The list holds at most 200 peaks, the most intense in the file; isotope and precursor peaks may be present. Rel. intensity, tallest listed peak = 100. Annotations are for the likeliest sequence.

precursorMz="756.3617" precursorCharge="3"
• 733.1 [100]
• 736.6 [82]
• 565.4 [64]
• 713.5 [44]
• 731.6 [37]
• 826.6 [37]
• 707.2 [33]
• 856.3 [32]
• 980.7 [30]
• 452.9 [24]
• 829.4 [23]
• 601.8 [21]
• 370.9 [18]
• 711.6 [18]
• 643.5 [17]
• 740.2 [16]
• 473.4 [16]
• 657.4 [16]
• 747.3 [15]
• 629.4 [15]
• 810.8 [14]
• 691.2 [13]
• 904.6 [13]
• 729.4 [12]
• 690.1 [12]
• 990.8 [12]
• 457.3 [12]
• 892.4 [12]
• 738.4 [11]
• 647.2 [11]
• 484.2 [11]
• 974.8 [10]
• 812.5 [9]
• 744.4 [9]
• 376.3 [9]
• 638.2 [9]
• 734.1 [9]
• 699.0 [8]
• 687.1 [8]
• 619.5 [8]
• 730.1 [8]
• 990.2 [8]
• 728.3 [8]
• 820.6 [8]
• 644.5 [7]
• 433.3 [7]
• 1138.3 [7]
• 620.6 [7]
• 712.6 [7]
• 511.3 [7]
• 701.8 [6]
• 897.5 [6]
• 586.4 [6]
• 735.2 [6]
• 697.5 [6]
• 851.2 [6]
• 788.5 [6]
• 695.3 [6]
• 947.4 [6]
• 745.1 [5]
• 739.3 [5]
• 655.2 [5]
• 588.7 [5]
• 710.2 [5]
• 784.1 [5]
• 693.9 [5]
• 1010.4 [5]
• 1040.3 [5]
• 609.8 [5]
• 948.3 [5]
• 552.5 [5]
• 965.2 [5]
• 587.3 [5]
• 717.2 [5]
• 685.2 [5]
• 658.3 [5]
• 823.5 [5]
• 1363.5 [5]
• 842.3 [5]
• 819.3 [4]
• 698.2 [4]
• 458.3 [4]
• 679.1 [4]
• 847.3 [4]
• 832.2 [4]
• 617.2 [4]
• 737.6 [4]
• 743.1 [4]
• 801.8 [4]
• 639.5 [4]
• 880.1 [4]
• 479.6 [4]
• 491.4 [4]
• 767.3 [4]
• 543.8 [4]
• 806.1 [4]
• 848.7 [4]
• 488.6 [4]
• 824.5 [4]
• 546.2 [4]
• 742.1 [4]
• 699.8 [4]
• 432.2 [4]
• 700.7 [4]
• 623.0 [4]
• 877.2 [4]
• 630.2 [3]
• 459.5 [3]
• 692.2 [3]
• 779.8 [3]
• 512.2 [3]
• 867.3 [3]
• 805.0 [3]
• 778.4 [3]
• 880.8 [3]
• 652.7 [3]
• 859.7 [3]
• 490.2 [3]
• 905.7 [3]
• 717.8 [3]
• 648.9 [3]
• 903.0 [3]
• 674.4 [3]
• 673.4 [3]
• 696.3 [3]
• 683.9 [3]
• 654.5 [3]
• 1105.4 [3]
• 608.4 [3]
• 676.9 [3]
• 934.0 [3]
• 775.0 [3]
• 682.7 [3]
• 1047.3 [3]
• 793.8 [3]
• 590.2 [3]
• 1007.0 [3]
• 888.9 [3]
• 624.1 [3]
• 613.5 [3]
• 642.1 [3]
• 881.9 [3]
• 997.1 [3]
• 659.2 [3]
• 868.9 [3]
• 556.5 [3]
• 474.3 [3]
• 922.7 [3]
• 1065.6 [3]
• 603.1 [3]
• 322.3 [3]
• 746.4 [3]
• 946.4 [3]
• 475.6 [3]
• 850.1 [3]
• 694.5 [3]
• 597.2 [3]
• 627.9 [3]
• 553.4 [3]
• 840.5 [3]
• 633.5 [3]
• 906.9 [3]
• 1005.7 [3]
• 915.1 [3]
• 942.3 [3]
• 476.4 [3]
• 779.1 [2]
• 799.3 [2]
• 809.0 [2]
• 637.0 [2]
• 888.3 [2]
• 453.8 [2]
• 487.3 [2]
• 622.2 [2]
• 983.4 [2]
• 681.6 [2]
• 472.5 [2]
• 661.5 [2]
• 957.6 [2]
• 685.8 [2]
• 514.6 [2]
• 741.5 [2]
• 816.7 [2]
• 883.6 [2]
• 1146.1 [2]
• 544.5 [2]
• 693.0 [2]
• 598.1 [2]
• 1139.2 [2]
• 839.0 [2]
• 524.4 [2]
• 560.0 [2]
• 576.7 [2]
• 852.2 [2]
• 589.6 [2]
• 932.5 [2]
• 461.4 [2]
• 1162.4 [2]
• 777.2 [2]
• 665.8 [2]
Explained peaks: 565.4 y(9)^2; 452.9 y(6)^2; 473.4 y(2); 629.4 y(10)^2 or b(5)-H2O; 810.8 y(13)^2; 904.6 y(6); 990.8 y(16)^2; 892.4 y(14)^2; 647.2 b(5); 484.2 b(4); 812.5 b(14)^2; 376.3 y(1); 1010.4 b(8); 905.7 y(6) isotope; 474.3 y(2) isotope
Call: [Acetyl]-MNPVYS[Phospho]PVQPGAPYGNPK[TMT6plex]
Confidence in the match: 0.98
Competing matches: none found
Mods: acetylation on the N-terminus, phosphorylation on S6 and a TMT 6/10/11-plex tag on K18 | Elemental formula: C97[13C]4H153N23[15N]O31PS | Monoisotopic mass: 2266.0696 Da | Share of listed intensity explained: 15% | Backbone bonds with an ion: 9 of 17 | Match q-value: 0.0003 | From protein: Protein FAM168A (FAM168A, Q92567) | Location: 1-18 | Taxon: Homo sapiens | Measured neutral mass: 2266.063 Da | Residues the ladder does not order: M1-N2, P3-V4, S6-V8, P10-A12, P13-Y14, G15-N16

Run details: The sample was obtained from Homo sapiens. Experimental condition: strain: HEK293T; material: cells; extract: phosphopeptide enrichment (Fe-NTA); fraction: 5. The digestion used trypsin. Peptides were fragmented with CID and the spectra were recorded on Orbitrap Fusion Lumos. Fragment masses are of low resolution, good to about 0.5 m/z.